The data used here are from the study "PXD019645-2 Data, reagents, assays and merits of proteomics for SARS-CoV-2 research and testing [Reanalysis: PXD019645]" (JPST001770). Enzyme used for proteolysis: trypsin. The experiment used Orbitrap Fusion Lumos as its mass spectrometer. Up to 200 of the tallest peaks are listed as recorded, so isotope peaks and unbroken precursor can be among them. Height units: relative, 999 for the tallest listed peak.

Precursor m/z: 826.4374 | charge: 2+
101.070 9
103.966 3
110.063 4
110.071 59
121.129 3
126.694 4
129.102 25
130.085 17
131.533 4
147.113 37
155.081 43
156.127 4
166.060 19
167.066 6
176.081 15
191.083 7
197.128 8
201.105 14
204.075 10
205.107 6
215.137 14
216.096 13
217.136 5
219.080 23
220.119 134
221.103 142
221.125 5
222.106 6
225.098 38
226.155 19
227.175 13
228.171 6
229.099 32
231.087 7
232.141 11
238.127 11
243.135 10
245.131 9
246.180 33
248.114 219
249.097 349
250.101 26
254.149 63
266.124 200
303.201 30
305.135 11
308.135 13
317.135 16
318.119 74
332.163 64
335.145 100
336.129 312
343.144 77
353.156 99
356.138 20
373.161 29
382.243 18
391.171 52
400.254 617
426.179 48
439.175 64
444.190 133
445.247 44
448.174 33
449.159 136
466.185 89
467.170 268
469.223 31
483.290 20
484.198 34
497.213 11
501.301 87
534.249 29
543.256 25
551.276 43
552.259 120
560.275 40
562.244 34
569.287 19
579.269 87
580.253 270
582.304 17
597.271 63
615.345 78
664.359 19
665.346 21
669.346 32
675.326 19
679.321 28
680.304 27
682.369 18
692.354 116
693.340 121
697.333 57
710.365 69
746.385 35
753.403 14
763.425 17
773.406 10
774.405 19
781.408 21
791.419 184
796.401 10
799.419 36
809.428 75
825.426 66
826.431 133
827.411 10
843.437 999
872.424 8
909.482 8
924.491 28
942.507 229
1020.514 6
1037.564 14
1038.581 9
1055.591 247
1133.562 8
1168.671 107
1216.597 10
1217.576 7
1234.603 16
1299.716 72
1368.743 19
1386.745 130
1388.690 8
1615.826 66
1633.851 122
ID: QHSMILVPMNTPGVK [very strong, 99%]
Formula: C72H122N20O20S2; Monoisotopic mass: 1650.8586 Da; Error: +1.0 ppm; Share of listed intensity explained: 77%; Bonds covered: 13 of 14; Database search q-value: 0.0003; Measured neutral mass: 1650.860 Da; Residues whose order the peaks leave open: Q1-H2
What each peak is:
101.070,a1
110.071,imm H
129.102,y1-H2O
130.085,y1-NH3
147.113,y1
155.081,PG internal
191.083,SM-CO internal
197.128,VP internal
201.105,PM-CO internal
216.096,NT internal
217.136,MI-CO internal
219.080,SM internal
225.098,HS internal
227.175,IL internal
228.171,y2-H2O
229.099,PM internal
238.127,a2
245.131,MI internal
246.180,y2
248.114,b2-H2O
249.097,b2-NH3
250.101,b2-NH3 13C
254.149,PGV internal
266.124,b2
303.201,y3
332.163,SMI internal
335.145,b3-H2O
336.129,b3-NH3
343.144,PMN internal
353.156,b3
356.138,HSM internal
382.243,y4-H2O
400.254,y4
444.190,PMNT internal
445.247,SMIL internal
466.185,b4-H2O
467.170,b4-NH3
469.223,HSMI internal
483.290,y5-H2O
484.198,b4
501.301,y5
579.269,b5-H2O
580.253,b5-NH3
615.345,y6
682.369,a6
692.354,b6-H2O
693.340,b6-NH3
710.365,b6
746.385,y7
753.403,y14-H2O++
791.419,b7-H2O
809.428,b7
826.431,prec++
843.437,y8
924.491,y9-H2O
942.507,y9
1055.591,y10
1133.562,b10-H2O
1168.671,y11
1234.603,b11-H2O
1299.716,y12
1368.743,y13-H2O
1386.745,y13
1388.690,b13-H2O